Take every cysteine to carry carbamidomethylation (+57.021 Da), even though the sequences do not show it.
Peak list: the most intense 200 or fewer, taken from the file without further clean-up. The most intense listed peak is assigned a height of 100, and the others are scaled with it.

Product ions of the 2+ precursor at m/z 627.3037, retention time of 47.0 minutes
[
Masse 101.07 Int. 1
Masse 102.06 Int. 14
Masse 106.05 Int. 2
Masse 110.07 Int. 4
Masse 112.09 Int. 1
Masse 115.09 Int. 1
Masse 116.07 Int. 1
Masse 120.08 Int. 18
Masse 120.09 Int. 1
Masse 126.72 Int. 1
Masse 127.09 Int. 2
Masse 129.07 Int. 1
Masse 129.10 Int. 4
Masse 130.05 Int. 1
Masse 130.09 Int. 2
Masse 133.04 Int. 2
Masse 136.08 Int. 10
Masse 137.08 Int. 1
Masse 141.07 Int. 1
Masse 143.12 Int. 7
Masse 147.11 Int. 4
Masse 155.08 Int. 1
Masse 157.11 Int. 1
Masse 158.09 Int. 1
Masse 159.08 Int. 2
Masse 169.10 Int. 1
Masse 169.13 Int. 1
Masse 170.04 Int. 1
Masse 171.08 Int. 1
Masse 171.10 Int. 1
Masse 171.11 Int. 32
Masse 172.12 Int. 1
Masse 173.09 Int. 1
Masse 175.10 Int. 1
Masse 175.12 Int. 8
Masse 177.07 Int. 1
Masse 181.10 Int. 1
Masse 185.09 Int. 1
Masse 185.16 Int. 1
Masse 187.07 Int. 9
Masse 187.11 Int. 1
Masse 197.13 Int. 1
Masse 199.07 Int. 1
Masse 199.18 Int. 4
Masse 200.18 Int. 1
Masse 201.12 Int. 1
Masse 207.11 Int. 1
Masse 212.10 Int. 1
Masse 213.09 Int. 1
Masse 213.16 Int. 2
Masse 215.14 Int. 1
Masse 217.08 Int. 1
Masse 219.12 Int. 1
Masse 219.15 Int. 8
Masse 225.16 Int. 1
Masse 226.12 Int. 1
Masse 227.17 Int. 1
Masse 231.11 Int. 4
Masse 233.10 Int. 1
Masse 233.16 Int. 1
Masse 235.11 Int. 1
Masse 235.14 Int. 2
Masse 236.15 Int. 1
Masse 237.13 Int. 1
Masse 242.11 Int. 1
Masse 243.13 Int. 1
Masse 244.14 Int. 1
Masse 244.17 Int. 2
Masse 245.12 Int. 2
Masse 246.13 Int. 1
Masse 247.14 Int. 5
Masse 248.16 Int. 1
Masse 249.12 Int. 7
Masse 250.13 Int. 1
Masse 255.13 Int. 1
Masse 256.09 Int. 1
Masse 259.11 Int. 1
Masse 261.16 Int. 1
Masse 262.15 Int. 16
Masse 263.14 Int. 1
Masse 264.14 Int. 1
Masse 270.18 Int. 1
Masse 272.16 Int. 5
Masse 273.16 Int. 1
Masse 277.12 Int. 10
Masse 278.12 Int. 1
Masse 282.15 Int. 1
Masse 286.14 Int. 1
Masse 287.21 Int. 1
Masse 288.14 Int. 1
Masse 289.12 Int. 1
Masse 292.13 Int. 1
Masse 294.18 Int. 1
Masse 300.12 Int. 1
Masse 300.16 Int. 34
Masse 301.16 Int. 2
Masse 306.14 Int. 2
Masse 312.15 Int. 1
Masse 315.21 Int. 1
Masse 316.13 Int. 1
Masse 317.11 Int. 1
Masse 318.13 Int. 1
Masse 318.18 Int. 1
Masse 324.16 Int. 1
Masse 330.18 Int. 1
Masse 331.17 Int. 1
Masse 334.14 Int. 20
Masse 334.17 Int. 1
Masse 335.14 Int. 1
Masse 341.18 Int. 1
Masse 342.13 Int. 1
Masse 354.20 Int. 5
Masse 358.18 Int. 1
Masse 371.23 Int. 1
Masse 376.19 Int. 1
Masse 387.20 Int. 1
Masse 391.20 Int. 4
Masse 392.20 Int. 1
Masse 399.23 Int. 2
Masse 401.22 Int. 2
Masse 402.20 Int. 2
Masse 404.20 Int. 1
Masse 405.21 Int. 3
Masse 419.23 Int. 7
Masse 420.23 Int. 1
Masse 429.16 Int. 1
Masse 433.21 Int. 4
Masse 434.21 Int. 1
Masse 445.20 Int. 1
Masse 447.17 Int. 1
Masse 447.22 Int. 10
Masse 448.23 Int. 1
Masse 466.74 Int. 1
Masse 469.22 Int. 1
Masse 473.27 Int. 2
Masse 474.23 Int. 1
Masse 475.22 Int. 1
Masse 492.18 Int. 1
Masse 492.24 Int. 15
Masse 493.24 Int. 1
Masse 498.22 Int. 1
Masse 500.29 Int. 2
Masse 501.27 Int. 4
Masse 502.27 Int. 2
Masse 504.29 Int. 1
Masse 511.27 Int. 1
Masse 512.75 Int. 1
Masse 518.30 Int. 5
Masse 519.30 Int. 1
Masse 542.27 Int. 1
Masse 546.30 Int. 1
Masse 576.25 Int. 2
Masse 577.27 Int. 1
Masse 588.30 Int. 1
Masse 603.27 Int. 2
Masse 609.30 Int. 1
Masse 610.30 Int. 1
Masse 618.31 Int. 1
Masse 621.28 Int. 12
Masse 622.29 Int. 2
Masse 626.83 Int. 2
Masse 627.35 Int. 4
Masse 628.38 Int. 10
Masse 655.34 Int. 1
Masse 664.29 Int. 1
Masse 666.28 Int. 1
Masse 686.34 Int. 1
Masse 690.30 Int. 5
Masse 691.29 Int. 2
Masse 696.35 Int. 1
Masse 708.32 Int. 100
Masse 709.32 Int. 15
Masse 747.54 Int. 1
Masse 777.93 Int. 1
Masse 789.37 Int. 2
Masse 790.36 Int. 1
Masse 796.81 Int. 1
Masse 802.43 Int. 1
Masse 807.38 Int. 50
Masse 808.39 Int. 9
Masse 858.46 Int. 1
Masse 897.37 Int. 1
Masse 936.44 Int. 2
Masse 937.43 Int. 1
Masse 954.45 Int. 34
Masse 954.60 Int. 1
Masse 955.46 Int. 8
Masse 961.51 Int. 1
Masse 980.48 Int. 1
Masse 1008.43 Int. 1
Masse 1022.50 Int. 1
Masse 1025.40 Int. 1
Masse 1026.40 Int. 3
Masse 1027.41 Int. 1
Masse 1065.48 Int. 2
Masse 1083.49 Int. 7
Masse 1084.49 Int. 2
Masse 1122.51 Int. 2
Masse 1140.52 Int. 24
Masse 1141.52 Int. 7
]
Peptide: LGEFVSETESR
Est. probability: 0.99
Alternatives: none found
Mods: none
Mass error: -0.6 ppm
Explained intensity: 78%
Backbone bonds with an ion: 10 of 10
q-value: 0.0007
Protein: Fibrinogen alpha chain (FGA, P02671)
Residues: 537-547
Protein's organism: Homo sapiens
Measured neutral mass: 1252.593 Da
Order not shown by the fragments: none
Explained peaks:
ion	m/z
immonium E	102.06
immonium R-NH3	112.09
immonium F	120.08
a2	143.12
y1-H2O	157.11
y1-NH3	158.09
internal GE-CO	159.08
internal VS-H2O	169.10
b2	171.11
b2 13C	172.12
y1	175.12
internal GE	187.07
internal VS	187.11
internal SE-H2O	199.07
internal SE	217.08
internal FV-CO	219.15
y2-H2O	244.14
y2-NH3	245.12
y2-NH3 13C	246.13
internal FV	247.14
internal EF-CO	249.12
internal EF-CO 13C	250.13
internal EF-H2O	259.11
y2	262.15
a3	272.16
internal EF	277.12
internal EF 13C	278.12
b3-H2O	282.15
b3	300.16
b3 13C	301.16
internal GEF-H2O	316.13
internal SET	318.13
internal GEF	334.14
internal FVS	334.17
internal GEF 13C	335.14
internal EFV-H2O	358.18
internal EFV	376.19
y3	391.20
y3 13C	392.20
y7++	404.20
a4	419.23
a4 13C	420.23
internal GEFV	433.21
internal GEFV 13C	434.21
internal SETE	447.17
b4	447.22
b4 13C	448.23
y4-H2O	474.23
y4-NH3	475.22
y4	492.24
y4 13C	493.24
y5-H2O	603.27
y5	621.28
y5 13C	622.29
y6-H2O	690.30
y6-NH3	691.29
y6	708.32
y6 13C	709.32
y7-H2O	789.37
y7-NH3	790.36
y7	807.38
y7 13C	808.39
y8-H2O	936.44
y8-NH3	937.43
y8	954.45
y8 13C	955.46
y9-H2O	1065.48
y9	1083.49
y9 13C	1084.49
y10-H2O	1122.51
y10	1140.52
y10 13C	1141.52

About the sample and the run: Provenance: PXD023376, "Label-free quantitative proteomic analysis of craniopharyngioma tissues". The sample material stems from Homo sapiens. Conditions of this sample: material: tumor tissue; clinical group: papillary craniopharyngioma. The protease here was trypsin. The peptide ions were fragmented by HCD; the mass spectrometer was Q Exactive Plus.